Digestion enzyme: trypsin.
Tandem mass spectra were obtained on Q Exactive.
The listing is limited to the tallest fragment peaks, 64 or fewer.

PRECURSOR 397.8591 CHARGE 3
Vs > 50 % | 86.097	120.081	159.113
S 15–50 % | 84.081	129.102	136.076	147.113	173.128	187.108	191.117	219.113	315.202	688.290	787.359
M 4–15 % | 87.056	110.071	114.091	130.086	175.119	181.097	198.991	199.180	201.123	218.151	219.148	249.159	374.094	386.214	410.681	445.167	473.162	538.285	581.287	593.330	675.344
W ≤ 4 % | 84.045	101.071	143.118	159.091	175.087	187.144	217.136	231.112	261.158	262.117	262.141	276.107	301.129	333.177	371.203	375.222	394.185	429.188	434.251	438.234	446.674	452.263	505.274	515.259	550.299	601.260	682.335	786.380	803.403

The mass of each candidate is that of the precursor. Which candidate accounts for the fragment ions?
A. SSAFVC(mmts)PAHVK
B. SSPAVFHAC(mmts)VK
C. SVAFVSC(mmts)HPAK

Result: C, SVAFVSC(mmts)HPAK. How many b and y ions does each candidate match? 1 for A, 1 for B and 10 for C.

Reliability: 99%
Assignments: K-NH3 immonium 84.081, H immonium 110.071, F immonium 120.081, y1-H2O 129.102, y1-NH3 130.086, y1 147.113, a2 159.113, b2 187.108, int AF-CO 191.117, y2-NH3 201.123, y2 218.151, int AF 219.113, y5²⁺ 301.129, y3 315.202, int SC(mmts)H 374.094, y7²⁺ 394.185, y4-H2O 434.251, y4 452.263, int VSC(mmts)H 473.162, y5 601.260, y6 688.290, y7 787.359